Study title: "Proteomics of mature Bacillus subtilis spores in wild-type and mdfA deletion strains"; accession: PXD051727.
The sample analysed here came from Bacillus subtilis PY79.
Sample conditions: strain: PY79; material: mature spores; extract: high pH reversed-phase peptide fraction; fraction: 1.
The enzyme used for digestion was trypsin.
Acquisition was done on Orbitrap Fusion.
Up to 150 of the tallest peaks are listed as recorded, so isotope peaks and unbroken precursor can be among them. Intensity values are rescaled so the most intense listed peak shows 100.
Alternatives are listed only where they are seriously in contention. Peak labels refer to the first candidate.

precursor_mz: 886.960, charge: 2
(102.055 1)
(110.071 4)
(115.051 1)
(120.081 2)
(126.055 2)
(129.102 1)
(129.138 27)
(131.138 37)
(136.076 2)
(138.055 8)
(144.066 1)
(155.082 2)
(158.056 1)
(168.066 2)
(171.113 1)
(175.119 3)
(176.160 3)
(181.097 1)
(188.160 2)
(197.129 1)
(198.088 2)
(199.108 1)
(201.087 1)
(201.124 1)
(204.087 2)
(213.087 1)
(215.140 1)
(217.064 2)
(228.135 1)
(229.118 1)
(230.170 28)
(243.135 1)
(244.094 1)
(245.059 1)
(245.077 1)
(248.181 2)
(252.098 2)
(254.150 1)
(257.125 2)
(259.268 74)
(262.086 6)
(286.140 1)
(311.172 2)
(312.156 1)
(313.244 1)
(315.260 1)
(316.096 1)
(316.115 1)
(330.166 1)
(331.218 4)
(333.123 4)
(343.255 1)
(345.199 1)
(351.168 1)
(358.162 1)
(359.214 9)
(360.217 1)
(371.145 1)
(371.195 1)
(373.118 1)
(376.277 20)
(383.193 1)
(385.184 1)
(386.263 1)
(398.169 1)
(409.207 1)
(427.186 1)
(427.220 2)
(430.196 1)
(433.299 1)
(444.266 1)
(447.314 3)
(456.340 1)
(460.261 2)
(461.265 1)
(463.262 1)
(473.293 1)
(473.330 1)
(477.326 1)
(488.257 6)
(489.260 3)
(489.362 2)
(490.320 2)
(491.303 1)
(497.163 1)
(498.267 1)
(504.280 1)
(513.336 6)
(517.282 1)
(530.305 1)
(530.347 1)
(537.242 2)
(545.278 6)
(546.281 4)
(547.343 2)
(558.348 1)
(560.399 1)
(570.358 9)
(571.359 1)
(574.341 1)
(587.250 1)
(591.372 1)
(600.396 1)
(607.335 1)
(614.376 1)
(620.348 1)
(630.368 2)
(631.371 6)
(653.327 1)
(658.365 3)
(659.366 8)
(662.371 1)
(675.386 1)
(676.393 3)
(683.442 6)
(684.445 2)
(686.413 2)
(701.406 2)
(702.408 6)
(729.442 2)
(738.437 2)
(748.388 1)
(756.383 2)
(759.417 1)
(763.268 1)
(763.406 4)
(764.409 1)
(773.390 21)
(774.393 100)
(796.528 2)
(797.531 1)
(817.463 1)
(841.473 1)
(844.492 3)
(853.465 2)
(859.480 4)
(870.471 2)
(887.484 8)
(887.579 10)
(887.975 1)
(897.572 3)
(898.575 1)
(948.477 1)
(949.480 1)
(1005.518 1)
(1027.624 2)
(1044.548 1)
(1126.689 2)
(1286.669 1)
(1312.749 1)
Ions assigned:
131.138,reporter
230.170,cleaved tag
129.138,reporter
376.277,y1
570.358,y3
683.442,y4
262.086,b2
513.336,y2
333.123,b3
110.071,H immonium
897.572,y6
796.528,y5
198.088,b2-CH4SO
684.445,y4 isotope
102.055,E immonium
245.059,b2-NH3
316.096,b3-NH3
797.531,y5 isotope
898.575,y6 isotope
571.359,y3 isotope
398.169,b4-CH4SO
Possible sequences: {"M[Oxidation]NAEGEVETILGHK[TMT6plex]": "good"}
Elemental formula: C72[13C]4H126N19[15N]O26S; Matched intensity: 27%; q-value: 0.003; Protein match: Ribonuclease R (rnr, O32231); Protein's organism: Bacillus subtilis; Residues whose order the peaks leave open: M1-N2, E4-E8